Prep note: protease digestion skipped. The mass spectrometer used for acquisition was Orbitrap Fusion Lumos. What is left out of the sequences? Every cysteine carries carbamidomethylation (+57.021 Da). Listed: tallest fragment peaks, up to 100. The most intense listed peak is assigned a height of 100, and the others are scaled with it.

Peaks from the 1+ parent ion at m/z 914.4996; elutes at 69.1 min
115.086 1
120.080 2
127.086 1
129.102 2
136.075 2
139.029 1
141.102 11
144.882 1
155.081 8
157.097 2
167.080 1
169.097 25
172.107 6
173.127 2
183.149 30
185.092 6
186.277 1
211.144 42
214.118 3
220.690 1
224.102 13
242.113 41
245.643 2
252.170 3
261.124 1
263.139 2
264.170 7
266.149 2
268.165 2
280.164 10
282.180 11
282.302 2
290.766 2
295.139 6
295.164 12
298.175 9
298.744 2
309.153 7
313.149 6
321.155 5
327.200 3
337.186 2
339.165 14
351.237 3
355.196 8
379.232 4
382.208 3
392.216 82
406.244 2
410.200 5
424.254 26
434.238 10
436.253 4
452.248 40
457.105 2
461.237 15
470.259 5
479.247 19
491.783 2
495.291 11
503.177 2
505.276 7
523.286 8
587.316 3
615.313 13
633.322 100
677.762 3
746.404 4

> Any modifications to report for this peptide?
None.

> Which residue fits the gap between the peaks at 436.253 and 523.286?
The gap is 87.033, which matches serine (S), residue mass 87.032.

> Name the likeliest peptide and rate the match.
APIPGSPLY
Est. probability: 0.99
Other possibilities: none found

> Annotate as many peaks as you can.
127.086 int PG-CO; 136.075 imm. Y; 141.102 a2; 155.081 int PG; 157.097 int SP-CO; 167.080 int SP-H2O; 169.097 b2; 183.149 int PI-CO; 185.092 int SP; 211.144 int PI; 224.102 int PGS-H2O; 242.113 int PGS; 268.165 int IPG; 280.164 int SPL-H2O; 282.180 b3; 295.164 y2; 298.175 int SPL; 339.165 int PGSP; 351.237 a4; 355.196 int IPGS; 379.232 b4; 392.216 y3; 436.253 b5; 452.248 int PIPGS; 461.237 y4-H2O; 479.247 y4; 495.291 a6; 505.276 b6-H2O; 523.286 b6; 615.313 y6-H2O; 633.322 y6; 746.404 y7

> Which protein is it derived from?
116 kDa U5 small nuclear ribonucleoprotein component (EFTUD2, Q15029, Homo sapiens), residues 861 to 869.

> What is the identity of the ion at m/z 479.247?
m/z 479.247 is assigned as y4, that is, the last 4 residues (SPLY), charge 1+.